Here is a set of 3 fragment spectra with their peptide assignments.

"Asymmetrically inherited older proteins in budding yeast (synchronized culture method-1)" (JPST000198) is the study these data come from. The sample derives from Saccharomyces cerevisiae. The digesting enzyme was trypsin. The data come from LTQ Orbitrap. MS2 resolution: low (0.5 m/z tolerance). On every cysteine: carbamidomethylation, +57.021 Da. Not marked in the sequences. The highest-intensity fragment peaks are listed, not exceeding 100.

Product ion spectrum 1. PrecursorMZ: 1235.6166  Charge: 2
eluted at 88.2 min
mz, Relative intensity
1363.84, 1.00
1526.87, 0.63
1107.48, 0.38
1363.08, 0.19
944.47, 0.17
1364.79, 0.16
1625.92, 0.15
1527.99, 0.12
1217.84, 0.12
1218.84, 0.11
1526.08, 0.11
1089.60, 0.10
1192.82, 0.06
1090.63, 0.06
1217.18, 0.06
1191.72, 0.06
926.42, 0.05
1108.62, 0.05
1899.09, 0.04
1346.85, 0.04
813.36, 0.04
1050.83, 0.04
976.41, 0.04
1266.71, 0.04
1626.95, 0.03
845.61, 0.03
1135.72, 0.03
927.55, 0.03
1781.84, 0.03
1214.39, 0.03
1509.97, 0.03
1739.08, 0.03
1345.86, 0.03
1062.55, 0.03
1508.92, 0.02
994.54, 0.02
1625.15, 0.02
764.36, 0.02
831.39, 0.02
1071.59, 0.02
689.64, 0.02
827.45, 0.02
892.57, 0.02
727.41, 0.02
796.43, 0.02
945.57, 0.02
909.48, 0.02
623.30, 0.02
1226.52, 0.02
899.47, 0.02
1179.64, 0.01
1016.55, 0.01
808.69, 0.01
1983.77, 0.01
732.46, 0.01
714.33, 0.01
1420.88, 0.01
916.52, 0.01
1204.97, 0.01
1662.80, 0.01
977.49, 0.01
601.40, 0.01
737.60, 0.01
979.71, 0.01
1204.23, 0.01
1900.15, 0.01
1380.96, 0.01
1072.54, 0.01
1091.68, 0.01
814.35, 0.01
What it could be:
#1 ISQQDCIVYPSENQLSDIINK(+6.02), probability 99%
Molecular formula: C99[13C]6H170N28O38S | Calculated monoisotopic mass: 2469.2153 Da | Precursor error: +1.4 ppm | Organism: Saccharomyces cerevisiae | Precursor neutral mass: 2469.219 Da | Residues the ladder does not order: I1-S2, Q3-D5, S11-E12, N13-K21
Marked peaks:
ion	m/z
y(12)	1363.84
y(13)	1526.87
b(9)	1107.48
b(8)	944.47
y(12)+i	1364.79
y(14)	1625.92
y(13)+i	1527.99
b(9)-H2O	1089.60
b(8)-H2O	926.42
b(9)+i	1108.62
y(16)	1899.09
y(12)-NH3	1346.85
y(14)^2	813.36
y(9)	1050.83
y(11)	1266.71
y(14)+i	1626.95
b(7)	845.61
y(19)^2	1135.72
y(13)-NH3	1509.97
y(15)	1739.08
y(12)-H2O	1345.86
y(18)-H2O^2	1062.55
y(13)-H2O	1508.92
b(8)+i	945.57
y(16)+i	1900.15

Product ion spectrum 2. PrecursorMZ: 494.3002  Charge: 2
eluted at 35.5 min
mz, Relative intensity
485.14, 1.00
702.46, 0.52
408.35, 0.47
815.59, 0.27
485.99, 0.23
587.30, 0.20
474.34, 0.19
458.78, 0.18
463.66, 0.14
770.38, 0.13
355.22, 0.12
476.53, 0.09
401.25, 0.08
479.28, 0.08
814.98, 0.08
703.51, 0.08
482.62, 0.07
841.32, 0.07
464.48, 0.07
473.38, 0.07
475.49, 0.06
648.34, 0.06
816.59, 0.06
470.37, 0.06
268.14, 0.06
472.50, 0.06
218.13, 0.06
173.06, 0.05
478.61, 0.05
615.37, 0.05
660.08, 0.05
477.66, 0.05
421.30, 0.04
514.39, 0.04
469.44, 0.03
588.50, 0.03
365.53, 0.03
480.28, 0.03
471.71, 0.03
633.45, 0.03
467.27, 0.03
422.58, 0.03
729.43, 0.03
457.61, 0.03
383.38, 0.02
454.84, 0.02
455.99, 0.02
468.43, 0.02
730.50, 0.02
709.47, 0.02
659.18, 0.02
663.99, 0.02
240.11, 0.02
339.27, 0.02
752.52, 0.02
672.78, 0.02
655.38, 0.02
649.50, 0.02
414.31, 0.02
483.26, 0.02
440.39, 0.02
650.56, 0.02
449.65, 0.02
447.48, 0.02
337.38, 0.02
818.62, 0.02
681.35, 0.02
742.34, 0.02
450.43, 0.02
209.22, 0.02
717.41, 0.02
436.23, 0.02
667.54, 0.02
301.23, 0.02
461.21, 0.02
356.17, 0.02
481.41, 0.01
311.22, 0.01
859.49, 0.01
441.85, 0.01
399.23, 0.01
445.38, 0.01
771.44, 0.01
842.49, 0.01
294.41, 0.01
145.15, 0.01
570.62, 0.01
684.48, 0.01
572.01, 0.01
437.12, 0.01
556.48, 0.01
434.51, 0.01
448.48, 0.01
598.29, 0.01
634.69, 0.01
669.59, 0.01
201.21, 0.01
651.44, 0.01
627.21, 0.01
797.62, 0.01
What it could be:
#1 ATIDILHAK(+6.02), probability 99%
Molecular formula: C38[13C]6H76N12O13 | Calculated monoisotopic mass: 986.5856 Da | Precursor error: +0.2 ppm | Organism: Saccharomyces cerevisiae | Precursor neutral mass: 986.586 Da | Residues the ladder does not order: L6-K9
Marked peaks:
ion	m/z
precursor-H2O^2	485.14
y(6)	702.46
y(7)^2	408.35
y(7)	815.59
y(5)	587.30
y(4)	474.34
y(8)^2	458.78
b(4)	401.25
y(6)+i	703.51
y(4)+i	475.49
y(7)+i	816.59
b(3)-H2O	268.14
b(2)	173.06
b(5)	514.39

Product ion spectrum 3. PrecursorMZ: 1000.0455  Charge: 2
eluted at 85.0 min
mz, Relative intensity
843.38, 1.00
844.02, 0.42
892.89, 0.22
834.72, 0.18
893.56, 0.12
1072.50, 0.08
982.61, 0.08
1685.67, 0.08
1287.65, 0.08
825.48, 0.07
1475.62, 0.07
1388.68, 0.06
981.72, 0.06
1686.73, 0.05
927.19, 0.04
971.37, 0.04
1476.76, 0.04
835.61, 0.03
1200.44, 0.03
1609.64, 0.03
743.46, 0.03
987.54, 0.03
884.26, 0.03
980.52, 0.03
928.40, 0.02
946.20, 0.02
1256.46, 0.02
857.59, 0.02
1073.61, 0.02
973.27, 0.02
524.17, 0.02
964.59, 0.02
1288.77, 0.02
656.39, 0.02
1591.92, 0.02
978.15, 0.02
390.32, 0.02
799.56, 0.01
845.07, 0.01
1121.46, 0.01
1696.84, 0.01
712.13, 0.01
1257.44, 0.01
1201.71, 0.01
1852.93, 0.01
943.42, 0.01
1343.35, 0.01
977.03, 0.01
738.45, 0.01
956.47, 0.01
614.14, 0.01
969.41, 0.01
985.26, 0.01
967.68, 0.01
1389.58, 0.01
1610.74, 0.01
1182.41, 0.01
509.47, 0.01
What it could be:
#1 TIVPISTSQTNNSFLSGVK(+6.02), probability 99%
Molecular formula: C81[13C]6H145N23O30 | Calculated monoisotopic mass: 1998.0729 Da | Precursor error: +1.8 ppm | Organism: Saccharomyces cerevisiae | Precursor neutral mass: 1998.076 Da | Residues the ladder does not order: T1-I2, P4-I5, S13-K19
Marked peaks:
ion	m/z
y(16)^2	843.38
y(17)^2	892.89
y(16)-H2O^2 or y(16)-NH3^2	834.72
y(10)	1072.50
y(16)	1685.67
y(12)	1287.65
y(14)	1475.62
y(13)	1388.68
y(16)+i	1686.73
b(9)	927.19
y(9)	971.37
y(14)+i	1476.76
y(11)	1200.44
y(7)	743.46
b(12)	1256.46
y(8)	857.59
y(10)+i	1073.61
y(12)+i	1288.77
b(12)+i	1257.44
y(13)+i	1389.58